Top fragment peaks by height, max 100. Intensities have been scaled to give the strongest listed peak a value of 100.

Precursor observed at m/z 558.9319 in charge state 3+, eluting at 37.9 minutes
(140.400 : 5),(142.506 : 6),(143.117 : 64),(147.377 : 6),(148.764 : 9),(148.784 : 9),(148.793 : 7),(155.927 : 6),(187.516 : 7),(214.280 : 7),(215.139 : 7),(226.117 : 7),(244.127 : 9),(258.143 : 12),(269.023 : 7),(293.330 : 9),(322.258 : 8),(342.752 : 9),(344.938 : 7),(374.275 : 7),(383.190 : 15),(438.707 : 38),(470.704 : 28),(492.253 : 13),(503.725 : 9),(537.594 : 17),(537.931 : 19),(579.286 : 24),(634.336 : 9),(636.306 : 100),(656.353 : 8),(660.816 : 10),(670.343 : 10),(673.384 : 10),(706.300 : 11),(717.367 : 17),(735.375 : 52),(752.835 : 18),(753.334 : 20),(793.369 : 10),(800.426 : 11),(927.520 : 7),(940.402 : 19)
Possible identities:
  (cam)-IDKTDYM(ox)VGSYGPR (0.80)
  another sequence or form (0.20)
Assignments:
m/z 143.117: a1
m/z 244.127: internal-DK
m/z 258.143: b4++
m/z 470.704: b7++
m/z 492.253: y4
m/z 537.594: parent-CH4SO+++
m/z 537.931: parent-CH4SO+++ iso1
m/z 579.286: y5
m/z 636.306: y6
m/z 717.367: y7-H2O
m/z 735.375: y7
m/z 752.835: y13++
m/z 753.334: y13++ iso1
m/z 793.369: b6
m/z 940.402: b7

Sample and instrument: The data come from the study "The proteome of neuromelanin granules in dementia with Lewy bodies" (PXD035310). The biological material was derived from Homo sapiens. Digestion of the proteins employed trypsin. Peptides were fragmented with HCD and the spectra were recorded on Orbitrap Fusion Lumos.